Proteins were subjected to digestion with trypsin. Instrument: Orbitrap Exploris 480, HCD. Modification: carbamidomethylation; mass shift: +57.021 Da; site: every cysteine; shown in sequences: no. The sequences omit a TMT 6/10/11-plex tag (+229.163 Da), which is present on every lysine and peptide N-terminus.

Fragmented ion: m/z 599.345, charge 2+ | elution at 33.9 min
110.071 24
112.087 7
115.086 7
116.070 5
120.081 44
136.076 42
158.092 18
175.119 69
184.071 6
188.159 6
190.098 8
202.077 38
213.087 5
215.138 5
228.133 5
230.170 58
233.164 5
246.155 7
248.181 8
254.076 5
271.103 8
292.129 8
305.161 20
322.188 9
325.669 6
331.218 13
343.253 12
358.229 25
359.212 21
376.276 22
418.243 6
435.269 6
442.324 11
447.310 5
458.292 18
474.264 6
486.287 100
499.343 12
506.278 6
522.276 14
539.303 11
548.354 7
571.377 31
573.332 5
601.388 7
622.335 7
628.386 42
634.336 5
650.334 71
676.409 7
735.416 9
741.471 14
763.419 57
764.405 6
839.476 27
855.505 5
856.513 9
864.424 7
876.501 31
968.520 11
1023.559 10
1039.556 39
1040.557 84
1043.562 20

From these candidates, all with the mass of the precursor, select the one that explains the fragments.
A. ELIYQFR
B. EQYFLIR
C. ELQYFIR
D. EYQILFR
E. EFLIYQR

It's D: EYQILFR.

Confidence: 99%
Peak annotations: 650.334: b3, 175.119: y1, 230.170: whole tag, 763.419: b4, 120.081: imm. F, 136.076: imm. Y, 876.501: b5, 839.476: y6, 359.212: b1, 305.161: y2-NH3, 158.092: y1-NH3, 522.276: b2, 331.218: a1, 1023.559: b6, 322.188: y2, 548.354: y4, 112.087: imm. R-NH3, 622.335: a3, 676.409: y5, 435.269: y3, 418.243: y3-NH3